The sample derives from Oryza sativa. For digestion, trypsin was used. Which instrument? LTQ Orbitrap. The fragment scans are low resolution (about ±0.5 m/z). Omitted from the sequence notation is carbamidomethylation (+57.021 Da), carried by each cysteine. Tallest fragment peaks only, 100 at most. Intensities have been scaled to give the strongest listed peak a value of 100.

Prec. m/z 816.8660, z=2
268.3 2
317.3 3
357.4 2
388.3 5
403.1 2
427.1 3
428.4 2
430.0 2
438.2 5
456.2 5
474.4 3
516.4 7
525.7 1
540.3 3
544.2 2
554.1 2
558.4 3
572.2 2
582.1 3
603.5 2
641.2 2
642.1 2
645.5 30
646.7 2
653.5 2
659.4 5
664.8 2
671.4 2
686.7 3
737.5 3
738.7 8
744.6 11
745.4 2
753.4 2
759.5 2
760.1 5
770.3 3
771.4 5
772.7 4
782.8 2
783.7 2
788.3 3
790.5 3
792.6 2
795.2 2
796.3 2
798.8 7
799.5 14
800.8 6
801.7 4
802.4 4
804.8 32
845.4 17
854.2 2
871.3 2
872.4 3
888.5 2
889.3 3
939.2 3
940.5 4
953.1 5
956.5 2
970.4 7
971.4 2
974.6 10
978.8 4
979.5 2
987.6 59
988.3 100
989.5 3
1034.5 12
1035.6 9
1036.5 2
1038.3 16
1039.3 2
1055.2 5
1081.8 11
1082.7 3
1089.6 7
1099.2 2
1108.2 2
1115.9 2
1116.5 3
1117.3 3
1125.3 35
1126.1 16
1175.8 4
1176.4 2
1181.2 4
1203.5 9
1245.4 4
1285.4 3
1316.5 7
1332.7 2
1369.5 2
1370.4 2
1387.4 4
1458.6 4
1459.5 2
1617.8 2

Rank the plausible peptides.
GGWENDETVEQAAAR
Probability correct: 0.99
Also possible: nothing close

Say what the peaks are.
y3+ at 317.3 | y4+ at 388.3 | y6+ at 645.5 | y6+ isotope at 646.7 | b6+ at 659.4 | y7+ at 744.6 | y7+ isotope at 745.4 | b7-H2O+ at 770.3 | b7-NH3+ at 771.4 | b7+ at 788.3 | y8+ at 845.4 | b8-H2O+ at 871.3 | b8-NH3+ at 872.4 | b8+ at 889.3 | y9-H2O+ at 956.5 | b9-H2O+ at 970.4 | y9+ at 974.6 | b9+ at 988.3 | y10+ at 1089.6 | y11+ at 1203.5 | b12+ at 1316.5 | b13-H2O+ at 1369.5 | b13-H2O+ isotope at 1370.4 | b14+ at 1458.6 | b14+ isotope at 1459.5

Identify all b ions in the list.
b6, b7, b8, b9, b12 and b14.

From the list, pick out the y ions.
y3, y4, y6, y7, y8, y9, y10 and y11.

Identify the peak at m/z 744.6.
Ion y7+ is the peak at m/z 744.6: the last 7 residues (VEQAAAR), charge 1+.